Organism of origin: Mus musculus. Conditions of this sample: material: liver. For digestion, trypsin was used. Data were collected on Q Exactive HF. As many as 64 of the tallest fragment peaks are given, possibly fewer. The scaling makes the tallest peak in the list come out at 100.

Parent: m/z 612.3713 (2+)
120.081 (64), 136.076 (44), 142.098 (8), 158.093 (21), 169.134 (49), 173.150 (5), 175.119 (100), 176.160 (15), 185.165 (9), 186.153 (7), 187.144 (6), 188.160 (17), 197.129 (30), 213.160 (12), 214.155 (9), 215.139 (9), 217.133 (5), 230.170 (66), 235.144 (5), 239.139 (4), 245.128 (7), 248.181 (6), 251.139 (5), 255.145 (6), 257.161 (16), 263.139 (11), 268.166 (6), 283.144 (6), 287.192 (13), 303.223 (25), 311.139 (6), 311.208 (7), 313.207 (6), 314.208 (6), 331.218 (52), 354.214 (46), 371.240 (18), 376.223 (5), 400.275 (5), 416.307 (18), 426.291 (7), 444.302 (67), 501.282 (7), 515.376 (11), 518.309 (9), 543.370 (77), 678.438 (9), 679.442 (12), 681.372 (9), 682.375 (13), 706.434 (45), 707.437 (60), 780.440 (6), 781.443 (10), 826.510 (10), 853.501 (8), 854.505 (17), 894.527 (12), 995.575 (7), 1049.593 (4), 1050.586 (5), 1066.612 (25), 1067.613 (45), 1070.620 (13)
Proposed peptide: [TMT6plex]-TIVYFPVR
Probability correct: 0.99
PTMs: a TMT 6/10/11-plex tag on the N-terminus | Molecular formula: C57[13C]4H95N12[15N]O13 | Monoisotopic mass: 1222.7277 Da | From protein: Glutathione S-transferase P 1 (Gstp1, P19157) | Protein's organism: Mus musculus | Precursor neutral mass: 1222.728 Da | Peptide ends: one end was not made by the enzyme | Residues whose order the peaks leave open: P6-V7
Marked peaks: 175.119 -> y1; 371.240 -> y3; 518.309 -> y4; 681.372 -> y5; 780.440 -> y6; 331.218 -> b1; 444.302 -> b2; 543.370 -> b3; 706.434 -> b4; 853.501 -> b5; 158.093 -> y1-NH3; 257.161 -> y2-NH3; 354.214 -> y3-NH3; 501.282 -> y4-NH3; 426.291 -> b2-H2O; 303.223 -> a1; 416.307 -> a2; 515.376 -> a3; 678.438 -> a4; 169.134 -> internal PV-CO; 185.165 -> internal IV-CO; 197.129 -> internal PV; 213.160 -> internal IV; 217.133 -> internal FP-CO; 235.144 -> internal VY-CO; 245.128 -> internal FP; 263.139 -> internal VY; 283.144 -> internal YF-CO; 311.139 -> internal YF; 376.223 -> internal IVY; 120.081 -> immonium F; 136.076 -> immonium Y; 230.170 -> intact tag